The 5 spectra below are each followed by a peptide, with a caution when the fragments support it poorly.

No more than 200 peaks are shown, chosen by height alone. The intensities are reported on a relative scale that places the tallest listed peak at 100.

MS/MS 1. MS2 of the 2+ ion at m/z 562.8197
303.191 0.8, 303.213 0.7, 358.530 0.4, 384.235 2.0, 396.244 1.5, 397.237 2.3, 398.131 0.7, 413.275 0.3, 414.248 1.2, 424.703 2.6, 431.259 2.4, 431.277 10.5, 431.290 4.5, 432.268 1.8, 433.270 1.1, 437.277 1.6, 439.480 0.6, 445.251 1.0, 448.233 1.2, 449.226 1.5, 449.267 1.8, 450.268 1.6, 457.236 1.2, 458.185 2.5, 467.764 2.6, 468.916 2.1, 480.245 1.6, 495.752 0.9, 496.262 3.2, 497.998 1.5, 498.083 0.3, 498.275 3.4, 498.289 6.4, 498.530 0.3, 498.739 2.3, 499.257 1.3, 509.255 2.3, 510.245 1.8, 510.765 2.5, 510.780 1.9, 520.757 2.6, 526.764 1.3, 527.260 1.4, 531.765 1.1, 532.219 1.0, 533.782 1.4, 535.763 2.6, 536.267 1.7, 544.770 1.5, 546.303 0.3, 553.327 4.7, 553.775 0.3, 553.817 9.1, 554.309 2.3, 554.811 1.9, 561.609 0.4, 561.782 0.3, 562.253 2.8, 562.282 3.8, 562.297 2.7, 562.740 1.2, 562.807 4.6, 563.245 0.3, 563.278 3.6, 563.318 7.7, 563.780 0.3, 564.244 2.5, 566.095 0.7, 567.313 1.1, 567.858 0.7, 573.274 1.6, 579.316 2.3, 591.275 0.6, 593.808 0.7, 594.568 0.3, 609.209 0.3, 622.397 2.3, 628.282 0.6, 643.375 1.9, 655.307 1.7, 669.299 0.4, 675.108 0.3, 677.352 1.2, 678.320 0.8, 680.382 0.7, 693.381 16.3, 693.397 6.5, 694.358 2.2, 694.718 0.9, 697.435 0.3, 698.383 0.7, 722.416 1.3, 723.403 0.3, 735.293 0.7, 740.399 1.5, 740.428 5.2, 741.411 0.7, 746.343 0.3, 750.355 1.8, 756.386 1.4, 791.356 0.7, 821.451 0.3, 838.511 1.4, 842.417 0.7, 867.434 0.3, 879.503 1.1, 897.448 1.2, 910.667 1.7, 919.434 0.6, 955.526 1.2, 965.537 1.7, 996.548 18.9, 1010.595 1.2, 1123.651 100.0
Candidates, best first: no reliable match

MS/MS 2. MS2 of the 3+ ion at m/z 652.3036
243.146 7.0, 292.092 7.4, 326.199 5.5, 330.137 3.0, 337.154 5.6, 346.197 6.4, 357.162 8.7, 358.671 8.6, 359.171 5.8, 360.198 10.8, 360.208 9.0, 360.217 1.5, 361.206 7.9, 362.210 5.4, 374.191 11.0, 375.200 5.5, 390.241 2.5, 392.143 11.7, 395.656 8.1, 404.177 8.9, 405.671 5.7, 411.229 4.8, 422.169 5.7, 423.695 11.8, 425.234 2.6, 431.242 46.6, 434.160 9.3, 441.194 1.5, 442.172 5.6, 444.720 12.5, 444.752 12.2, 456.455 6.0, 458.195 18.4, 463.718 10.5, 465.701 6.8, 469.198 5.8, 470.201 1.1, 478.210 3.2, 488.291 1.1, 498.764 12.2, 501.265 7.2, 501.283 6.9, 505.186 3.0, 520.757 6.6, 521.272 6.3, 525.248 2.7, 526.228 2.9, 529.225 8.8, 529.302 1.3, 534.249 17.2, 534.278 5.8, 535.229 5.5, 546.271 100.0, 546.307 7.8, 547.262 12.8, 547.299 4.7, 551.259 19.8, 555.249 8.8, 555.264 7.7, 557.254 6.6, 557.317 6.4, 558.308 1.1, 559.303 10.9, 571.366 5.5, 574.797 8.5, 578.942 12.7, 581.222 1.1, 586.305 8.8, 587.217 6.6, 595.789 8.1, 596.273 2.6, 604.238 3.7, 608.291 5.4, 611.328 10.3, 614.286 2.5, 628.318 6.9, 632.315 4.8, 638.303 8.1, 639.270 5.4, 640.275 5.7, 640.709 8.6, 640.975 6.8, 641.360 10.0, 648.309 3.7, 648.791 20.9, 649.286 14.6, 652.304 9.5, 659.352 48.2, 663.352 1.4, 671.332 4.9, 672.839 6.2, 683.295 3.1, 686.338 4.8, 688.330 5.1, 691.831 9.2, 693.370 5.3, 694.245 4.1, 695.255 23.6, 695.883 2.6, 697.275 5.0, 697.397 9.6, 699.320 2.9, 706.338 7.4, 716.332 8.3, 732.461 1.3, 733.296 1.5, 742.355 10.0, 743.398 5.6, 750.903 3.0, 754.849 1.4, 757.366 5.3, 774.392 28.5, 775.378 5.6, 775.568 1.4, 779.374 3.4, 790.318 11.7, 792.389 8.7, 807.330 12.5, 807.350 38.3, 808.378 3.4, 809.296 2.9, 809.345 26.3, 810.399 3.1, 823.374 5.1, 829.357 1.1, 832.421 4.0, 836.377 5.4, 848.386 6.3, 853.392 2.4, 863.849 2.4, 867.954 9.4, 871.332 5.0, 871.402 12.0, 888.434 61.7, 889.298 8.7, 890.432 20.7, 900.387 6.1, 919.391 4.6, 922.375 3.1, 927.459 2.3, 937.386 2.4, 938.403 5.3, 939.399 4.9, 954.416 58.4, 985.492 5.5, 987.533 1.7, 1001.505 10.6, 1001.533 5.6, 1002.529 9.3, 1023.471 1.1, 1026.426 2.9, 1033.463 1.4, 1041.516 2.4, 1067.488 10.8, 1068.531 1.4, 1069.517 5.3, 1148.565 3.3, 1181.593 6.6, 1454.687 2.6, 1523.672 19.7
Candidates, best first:
1. GK(+57.02)MC(+57.02)C(+57.02)LFINDLDAGAGR [about even]
2. (+57.02)-GKMC(+57.02)C(+57.02)LFINDLDAGAGR [less likely]
3. GKM(+57.02)C(+57.02)C(+57.02)LFINDLDAGAGR [less likely]
Marked peaks under the best match: 546.271 y6, 888.434 y9, 954.416 b7, 659.352 y7, 431.242 y5, 774.392 y8, 648.791 b10++, 458.195 internal-NDLD, 534.249 b8++, 649.286 b10++ M+1, 444.720 y9++, 807.330 b6, 871.402 y9-NH3, 790.318 b6-NH3, 374.191 b3, 360.198 y4, 1067.488 b8, 1001.505 y10, 434.160 internal-C(+57.02)C(+57.02)L, 404.177 b6++, 357.162 b3-NH3, 574.797 y11++, 395.656 b6-NH3++, 501.265 y10++, 243.146 b2, 346.197 a3, 848.386 y15-NH3++, 469.198 b7-NH3++, 534.278 internal-C(+57.02)LFI, 640.275 b10-NH3++, 757.366 y8-NH3, 694.245 b5, 1148.565 y11, 525.248 b8-H2O++, 853.392 b15-H2O++, 937.386 b7-NH3, 488.291 internal-LFIN

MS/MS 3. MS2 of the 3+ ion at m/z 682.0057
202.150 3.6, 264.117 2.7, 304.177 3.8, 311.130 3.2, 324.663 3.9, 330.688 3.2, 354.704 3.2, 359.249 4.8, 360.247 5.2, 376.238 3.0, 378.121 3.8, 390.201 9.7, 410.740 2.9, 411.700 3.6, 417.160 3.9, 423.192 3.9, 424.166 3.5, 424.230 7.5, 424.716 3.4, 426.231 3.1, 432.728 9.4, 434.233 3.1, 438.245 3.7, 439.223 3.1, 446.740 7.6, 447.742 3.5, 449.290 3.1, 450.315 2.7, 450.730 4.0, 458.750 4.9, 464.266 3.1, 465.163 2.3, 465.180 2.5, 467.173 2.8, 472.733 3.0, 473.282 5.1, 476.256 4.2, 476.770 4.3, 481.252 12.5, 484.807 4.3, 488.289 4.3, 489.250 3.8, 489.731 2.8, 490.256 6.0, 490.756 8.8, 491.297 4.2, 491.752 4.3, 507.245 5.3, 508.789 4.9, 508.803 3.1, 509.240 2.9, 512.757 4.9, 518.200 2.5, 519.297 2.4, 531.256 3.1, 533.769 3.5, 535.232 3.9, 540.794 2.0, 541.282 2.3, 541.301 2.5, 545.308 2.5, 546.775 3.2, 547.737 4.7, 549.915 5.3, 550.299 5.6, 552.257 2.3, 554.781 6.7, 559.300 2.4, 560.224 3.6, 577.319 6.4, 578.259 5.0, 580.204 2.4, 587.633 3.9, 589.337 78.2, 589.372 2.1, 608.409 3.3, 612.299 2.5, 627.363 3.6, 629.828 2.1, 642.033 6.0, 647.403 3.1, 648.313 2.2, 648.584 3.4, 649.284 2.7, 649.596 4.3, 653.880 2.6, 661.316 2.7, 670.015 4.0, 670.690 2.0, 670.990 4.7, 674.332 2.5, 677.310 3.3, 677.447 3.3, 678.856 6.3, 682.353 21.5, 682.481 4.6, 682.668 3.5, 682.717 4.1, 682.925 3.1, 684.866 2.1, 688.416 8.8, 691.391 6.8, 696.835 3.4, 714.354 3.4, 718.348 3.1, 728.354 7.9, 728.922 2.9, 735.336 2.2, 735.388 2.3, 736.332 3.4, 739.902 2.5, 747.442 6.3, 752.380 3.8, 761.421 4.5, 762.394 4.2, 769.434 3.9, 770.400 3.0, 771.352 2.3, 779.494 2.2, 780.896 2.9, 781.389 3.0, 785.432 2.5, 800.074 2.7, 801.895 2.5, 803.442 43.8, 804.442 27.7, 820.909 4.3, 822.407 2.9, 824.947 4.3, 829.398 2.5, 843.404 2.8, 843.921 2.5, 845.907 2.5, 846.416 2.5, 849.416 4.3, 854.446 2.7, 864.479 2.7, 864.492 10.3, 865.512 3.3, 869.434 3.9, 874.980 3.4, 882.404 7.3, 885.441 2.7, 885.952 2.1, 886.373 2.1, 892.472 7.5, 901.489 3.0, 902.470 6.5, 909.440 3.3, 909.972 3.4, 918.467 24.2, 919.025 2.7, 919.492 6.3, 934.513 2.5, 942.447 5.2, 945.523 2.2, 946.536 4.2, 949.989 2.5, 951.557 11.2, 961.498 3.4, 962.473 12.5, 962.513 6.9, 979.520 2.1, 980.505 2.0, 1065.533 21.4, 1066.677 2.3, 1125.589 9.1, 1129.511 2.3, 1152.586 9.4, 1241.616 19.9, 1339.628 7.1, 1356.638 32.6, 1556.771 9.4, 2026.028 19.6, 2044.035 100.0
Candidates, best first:
1. NIKHN(+0.98)GNISFDDVTEIAR [more likely than not]
2. NIKHNGN(+0.98)ISFDDVTEIAR [less likely]
3. N(+0.98)IKHNGNISFDDVTEIAR [less likely]
Marked peaks under the best match: 2044.035 precursor, 589.337 y5, 803.442 y7, 1356.638 b12, 804.442 y7 M+1, 918.467 y8, 1065.533 y9, 1241.616 b11, 481.252 b9-H2O++, 962.473 b9-NH3, 390.201 b7++, 728.354 b13++, 446.740 b8++, 892.472 b8, 554.781 b10-H2O++, 490.256 b9++, 488.289 y4, 450.730 y8-H2O++, 324.663 b6-NH3++, 961.498 b9-H2O, 843.404 b15++, 864.479 a8, 612.299 b11-H2O++, 785.432 y7-H2O, 648.313 b6-NH3

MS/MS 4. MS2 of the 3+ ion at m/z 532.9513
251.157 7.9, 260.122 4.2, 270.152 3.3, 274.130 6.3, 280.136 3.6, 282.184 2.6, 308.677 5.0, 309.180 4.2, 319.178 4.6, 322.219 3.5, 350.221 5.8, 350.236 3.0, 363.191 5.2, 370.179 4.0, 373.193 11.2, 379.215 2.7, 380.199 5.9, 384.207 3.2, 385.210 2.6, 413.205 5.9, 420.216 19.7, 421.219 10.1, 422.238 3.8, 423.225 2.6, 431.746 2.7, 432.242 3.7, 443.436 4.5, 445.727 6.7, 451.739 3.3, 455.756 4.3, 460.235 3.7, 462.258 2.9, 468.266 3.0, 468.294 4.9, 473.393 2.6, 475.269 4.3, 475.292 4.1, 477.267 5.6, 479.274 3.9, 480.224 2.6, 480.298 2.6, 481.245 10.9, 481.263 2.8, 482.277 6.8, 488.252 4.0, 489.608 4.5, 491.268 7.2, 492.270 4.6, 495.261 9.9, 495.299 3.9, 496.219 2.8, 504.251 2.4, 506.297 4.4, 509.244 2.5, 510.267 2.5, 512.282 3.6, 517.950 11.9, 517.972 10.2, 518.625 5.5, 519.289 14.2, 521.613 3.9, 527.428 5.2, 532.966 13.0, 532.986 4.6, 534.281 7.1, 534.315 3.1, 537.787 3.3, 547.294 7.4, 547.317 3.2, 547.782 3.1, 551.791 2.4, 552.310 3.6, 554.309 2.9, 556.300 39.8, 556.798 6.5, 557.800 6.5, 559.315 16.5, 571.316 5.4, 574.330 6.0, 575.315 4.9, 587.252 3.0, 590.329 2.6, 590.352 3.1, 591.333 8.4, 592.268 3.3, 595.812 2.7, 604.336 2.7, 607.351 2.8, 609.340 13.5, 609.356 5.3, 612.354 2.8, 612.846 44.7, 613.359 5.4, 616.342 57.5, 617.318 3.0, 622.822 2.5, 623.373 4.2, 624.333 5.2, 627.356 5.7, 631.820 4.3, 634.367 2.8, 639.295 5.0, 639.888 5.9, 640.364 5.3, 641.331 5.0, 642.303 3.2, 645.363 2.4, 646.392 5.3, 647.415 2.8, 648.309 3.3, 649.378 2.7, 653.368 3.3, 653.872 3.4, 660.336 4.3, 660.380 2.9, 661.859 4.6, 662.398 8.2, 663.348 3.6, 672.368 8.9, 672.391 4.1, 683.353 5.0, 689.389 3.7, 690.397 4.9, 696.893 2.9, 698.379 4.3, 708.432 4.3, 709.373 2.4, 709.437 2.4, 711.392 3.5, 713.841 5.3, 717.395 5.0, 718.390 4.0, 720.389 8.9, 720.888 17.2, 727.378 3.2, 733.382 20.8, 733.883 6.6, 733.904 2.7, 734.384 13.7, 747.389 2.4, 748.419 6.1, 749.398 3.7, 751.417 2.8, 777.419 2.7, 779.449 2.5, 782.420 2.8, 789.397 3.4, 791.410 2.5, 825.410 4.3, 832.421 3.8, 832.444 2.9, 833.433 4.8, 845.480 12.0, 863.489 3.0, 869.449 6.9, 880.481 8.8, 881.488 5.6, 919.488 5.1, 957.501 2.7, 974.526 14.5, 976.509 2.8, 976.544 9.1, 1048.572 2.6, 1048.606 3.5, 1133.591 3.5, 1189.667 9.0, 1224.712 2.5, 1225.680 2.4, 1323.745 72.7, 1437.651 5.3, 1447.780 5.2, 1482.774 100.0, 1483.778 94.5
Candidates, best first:
1. LC(+57.02)VLHEKTPVSE(+57.02)K [about even]
2. LC(+57.02)VLHEKTPVSEK(+57.02) [less likely]
Marked peaks under the best match: 1323.745 y11, 616.342 y5, 612.846 y10++, 556.300 y9++, 733.382 y12-H2O++, 420.216 y3, 974.526 y8, 519.289 y4, 845.480 y7, 373.193 b3, 421.219 y3 M+1, 495.261 y12+++, 880.481 b7, 547.294 y9-H2O++, 491.268 b8++, 733.883 y12-H2O++ M+1, 556.798 y9++ M+1, 274.130 b2, 380.199 internal-LHE, 350.221 internal-VLH, 881.488 b7 M+1, 624.333 b11-NH3++, 308.677 y5++, 717.395 y6, 309.180 y5++ M+1, 653.872 y11-NH3++, 653.368 y11-H2O++, 547.782 y9-NH3++, 468.266 b4-H2O, 431.746 b7-H2O++, 604.336 y10-NH3++, 957.501 y8-NH3, 385.210 internal-TPVS

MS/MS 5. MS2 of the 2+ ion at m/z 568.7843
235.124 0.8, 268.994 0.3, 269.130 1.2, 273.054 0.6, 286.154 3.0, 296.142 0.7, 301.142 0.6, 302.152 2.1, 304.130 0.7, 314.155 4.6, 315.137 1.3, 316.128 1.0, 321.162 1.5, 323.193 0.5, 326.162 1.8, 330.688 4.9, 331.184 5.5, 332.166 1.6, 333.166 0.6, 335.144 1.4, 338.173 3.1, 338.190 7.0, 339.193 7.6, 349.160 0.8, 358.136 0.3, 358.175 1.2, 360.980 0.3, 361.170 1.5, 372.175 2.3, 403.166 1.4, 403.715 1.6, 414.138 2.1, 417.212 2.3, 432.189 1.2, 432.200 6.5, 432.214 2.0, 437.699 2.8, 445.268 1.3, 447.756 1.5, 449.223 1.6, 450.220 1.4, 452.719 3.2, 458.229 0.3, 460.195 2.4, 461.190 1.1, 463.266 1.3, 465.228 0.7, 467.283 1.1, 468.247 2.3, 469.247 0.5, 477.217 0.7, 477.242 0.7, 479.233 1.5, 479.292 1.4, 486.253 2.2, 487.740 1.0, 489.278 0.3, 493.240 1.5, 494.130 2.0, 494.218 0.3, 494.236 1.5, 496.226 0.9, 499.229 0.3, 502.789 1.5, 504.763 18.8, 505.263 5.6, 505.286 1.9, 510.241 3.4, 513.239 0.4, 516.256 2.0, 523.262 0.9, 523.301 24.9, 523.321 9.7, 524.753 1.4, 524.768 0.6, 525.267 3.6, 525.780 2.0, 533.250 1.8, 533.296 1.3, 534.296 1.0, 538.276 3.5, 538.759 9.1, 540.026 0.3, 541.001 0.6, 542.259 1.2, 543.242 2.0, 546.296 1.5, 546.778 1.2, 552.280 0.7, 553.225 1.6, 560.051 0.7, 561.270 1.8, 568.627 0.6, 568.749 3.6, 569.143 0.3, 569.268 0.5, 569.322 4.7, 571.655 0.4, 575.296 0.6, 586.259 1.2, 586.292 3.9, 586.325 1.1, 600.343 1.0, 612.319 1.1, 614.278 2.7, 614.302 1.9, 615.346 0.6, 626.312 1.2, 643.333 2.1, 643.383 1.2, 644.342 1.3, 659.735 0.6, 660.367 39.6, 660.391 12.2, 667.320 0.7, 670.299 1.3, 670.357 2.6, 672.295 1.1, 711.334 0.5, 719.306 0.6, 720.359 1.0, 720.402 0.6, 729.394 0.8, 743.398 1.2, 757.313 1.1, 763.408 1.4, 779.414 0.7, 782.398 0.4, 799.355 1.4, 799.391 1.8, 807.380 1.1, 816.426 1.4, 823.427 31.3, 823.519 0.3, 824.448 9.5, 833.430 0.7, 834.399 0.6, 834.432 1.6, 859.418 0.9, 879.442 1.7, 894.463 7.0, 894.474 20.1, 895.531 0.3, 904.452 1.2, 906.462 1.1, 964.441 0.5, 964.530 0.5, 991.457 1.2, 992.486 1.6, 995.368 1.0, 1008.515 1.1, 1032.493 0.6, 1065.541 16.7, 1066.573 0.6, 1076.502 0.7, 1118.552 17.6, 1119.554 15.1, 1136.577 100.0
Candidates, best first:
1. AGNAYHK(+57.02)YR [highly likely]
Molecular formula: C50H73N17O14; Intensity explained: 52%; Bonds covered: 7 of 8; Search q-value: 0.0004
Marked peaks: 1136.577 precursor, 660.367 y4, 823.427 y5, 523.301 y3, 504.763 y7++, 1065.541 y8, 338.190 y2, 894.463 y6, 505.263 y7++ M+1, 330.688 y4++, 314.155 b4, 286.154 a4, 614.278 b6, 460.195 b5-NH3, 372.175 internal-AYH, 486.253 internal-YHK(+57.02), 643.333 y4-NH3, 799.391 b7, 403.715 y5-NH3++, 449.223 a5, 321.162 y2-NH3, 524.753 y8-NH3++, 644.342 y4-NH3 M+1, 1008.515 y7, 296.142 b4-H2O, 477.217 b5

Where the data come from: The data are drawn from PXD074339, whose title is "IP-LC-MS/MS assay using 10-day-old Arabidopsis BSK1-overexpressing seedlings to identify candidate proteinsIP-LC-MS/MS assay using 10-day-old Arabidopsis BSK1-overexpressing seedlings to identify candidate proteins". The sample material stems from Arabidopsis thaliana. The sample: material: seedlings; time: 10 days; extract: anti-GFP immunoprecipitation. Cleaved with trypsin. MS2 spectra: CID, acquired on timsTOF Pro.